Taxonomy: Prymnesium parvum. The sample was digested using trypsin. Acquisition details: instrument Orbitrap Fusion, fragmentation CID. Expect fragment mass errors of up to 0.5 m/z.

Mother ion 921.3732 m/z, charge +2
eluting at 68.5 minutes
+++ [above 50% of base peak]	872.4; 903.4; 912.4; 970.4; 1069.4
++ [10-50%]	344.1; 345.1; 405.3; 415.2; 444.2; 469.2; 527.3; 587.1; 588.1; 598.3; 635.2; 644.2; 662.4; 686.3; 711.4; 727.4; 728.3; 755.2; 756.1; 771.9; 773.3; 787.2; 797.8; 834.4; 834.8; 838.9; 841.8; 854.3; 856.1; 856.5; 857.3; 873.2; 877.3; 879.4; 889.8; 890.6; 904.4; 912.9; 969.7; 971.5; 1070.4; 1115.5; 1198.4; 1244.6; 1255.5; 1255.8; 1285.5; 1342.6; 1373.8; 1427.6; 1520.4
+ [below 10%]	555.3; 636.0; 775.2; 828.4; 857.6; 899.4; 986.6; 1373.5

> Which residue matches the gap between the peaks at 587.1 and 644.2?
The match is glycine (G): gap 57.1, residue mass 57.0.

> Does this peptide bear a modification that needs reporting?
Yes, this peptide carries oxidation on M15.

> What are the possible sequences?
ADLDGDGEVNEEEFM(ox)R (0.99)

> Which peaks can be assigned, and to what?
| m/z | ion |
|---|---|
| 415.2 | b4 |
| 444.2 | a5 |
| 469.2 | y3 |
| 587.1 | b6 |
| 588.1 | b6 isotope |
| 598.3 | y4 |
| 644.2 | b7 |
| 727.4 | y5 |
| 728.3 | y5 isotope |
| 755.2 | b8-18 |
| 756.1 | b8-18 isotope |
| 771.9 | y13^2+ |
| 773.3 | b8 |
| 828.4 | y14^2+ |
| 854.3 | b9-18 |
| 872.4 | b9 |
| 873.2 | b9 isotope |
| 912.4 | prec-18^2+ |
| 970.4 | y7 |
| 971.5 | y7 isotope |
| 1069.4 | y8 |
| 1070.4 | y8 isotope |
| 1115.5 | b11 |
| 1198.4 | y9 |
| 1244.6 | b12 |
| 1255.5 | y10 |
| 1373.5 | b13 |
| 1427.6 | y12 |

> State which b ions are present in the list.
b4, b6, b7, b8, b9, b11, b12 and b13.